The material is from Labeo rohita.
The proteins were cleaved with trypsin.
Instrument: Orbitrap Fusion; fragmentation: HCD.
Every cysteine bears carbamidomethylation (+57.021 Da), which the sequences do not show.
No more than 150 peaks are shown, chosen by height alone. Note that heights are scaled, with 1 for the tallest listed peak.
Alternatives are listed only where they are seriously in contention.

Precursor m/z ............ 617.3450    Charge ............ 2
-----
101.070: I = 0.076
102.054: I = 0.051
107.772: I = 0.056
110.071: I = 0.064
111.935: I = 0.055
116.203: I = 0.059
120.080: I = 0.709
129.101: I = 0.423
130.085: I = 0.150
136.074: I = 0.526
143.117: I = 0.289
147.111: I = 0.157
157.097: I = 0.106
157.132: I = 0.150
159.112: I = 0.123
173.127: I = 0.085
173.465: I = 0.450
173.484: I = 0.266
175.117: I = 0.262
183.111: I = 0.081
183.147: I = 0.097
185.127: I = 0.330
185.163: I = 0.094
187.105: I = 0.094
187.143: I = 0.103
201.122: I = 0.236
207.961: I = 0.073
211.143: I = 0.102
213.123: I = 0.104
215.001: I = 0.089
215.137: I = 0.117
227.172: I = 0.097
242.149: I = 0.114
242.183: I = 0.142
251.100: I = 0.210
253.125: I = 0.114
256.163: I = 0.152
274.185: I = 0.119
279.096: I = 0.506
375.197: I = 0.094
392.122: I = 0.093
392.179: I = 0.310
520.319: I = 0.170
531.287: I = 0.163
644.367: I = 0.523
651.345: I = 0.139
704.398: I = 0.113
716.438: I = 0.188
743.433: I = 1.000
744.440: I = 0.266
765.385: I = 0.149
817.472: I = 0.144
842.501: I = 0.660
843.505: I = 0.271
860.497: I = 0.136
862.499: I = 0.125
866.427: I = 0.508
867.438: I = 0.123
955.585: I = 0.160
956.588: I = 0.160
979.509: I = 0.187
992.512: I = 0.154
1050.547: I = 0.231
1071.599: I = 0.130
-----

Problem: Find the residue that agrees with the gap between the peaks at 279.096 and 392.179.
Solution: gap=113.083; residue=leucine or isoleucine (L/I); residue mass=113.084

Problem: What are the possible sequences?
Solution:
  YDIVVIQEVR (99%)

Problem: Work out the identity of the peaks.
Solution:
- imm Q, 101.07
- imm E, 102.05
- imm Y, 136.07
- y1, 175.12
- a2, 251.10
- y2, 274.19
- b2, 279.10
- b3, 392.18
- y4, 531.29
- y5, 644.37
- y6, 743.43
- y6 iso1, 744.44
- y7, 842.50
- y7 iso1, 843.51
- y8, 955.59
- y8 iso1, 956.59

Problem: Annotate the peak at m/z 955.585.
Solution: The identity of the m/z 955.585 peak is y8: the last 8 residues (IVVIQEVR), charge 1+.

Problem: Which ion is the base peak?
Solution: The m/z 743.433 peak is y6, meaning the last 6 residues (VIQEVR), charge 1+.